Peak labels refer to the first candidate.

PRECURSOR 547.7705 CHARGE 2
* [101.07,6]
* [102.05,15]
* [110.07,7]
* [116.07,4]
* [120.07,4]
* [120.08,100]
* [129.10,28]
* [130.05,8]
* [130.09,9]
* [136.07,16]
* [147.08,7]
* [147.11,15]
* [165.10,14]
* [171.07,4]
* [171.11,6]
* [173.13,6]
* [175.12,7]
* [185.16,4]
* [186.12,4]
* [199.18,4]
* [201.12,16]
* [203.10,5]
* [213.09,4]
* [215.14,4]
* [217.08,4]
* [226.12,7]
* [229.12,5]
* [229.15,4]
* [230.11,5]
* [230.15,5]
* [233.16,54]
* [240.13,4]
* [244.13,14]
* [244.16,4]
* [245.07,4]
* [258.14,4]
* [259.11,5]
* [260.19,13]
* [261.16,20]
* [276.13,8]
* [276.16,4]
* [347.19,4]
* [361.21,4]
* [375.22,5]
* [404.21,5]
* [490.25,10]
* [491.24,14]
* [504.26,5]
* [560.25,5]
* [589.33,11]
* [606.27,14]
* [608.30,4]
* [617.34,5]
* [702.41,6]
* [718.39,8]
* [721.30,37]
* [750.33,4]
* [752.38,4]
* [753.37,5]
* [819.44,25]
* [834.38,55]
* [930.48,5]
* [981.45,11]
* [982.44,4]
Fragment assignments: {"147.11": "y1 +K", "276.16": "y2 +E", "347.19": "y3 +A", "404.21": "y4 +G", "491.24": "y5 +S", "606.27": "y6 +D", "721.30": "y7 +D", "834.38": "y8 +I", "981.45": "y9 +F", "261.16": "b2 +LF", "129.10": "y1-H2O", "130.09": "y1-NH3", "258.14": "y2-H2O", "233.16": "a2", "201.12": "ID-CO internal", "229.12": "ID internal", "102.05": "imm E", "120.08": "imm F"}
Candidates:
#1 LFIDDSGAEK | high
PTMs: none
Elemental formula: C48H75N11O18
Calculated mass: 1093.5292 Da
Matched intensity: 57%
Bonds covered: 9 of 9
Species: Blautia producta
Observed mass: 1093.526 Da
Order not shown by the fragments: none

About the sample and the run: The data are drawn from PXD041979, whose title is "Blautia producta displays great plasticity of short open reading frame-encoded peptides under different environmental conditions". Material from Blautia producta ATCC 27340 = DSM 2950 was analysed. Sample conditions: strain: DSM 2950; genome: CP039126; material: cells; time: exponential phase; medium: YCFA; extract: low-molecular-weight fraction, basic depletion (ACN/TEAB). Digestion protease: trypsin. Ion dissociation was performed by HCD.